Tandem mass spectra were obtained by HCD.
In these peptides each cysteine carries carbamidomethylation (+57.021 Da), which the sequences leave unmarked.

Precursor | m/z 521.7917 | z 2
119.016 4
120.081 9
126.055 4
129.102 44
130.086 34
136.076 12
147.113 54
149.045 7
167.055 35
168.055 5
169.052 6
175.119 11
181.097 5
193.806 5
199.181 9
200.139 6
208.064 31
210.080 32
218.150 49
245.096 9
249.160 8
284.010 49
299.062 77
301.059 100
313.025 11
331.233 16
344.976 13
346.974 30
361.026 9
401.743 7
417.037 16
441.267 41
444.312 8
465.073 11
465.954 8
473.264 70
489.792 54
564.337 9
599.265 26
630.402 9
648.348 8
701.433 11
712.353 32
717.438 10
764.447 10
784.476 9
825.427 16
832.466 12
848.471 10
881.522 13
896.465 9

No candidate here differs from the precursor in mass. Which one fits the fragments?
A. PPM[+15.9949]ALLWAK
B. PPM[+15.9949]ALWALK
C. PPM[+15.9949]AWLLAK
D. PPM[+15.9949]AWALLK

(C)

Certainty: 99%
Fragment matches: y1-H2O 129.102 | y1-NH3 130.086 | y1 147.113 | y2-H2O 200.139 | y2 218.150 | y3 331.233 | y8-CH4SO 2+ 441.267 | y4 444.312 | y8 2+ 473.264 | prec-CH4SO 2+ 489.792 | b5 599.265 | y5 630.402 | b6-CH4SO 648.348 | y6 701.433 | b6 712.353 | y7-CH4SO 784.476 | b7 825.427 | b8-CH4SO 832.466 | y7 848.471 | y8-CH4SO 881.522 | b8 896.465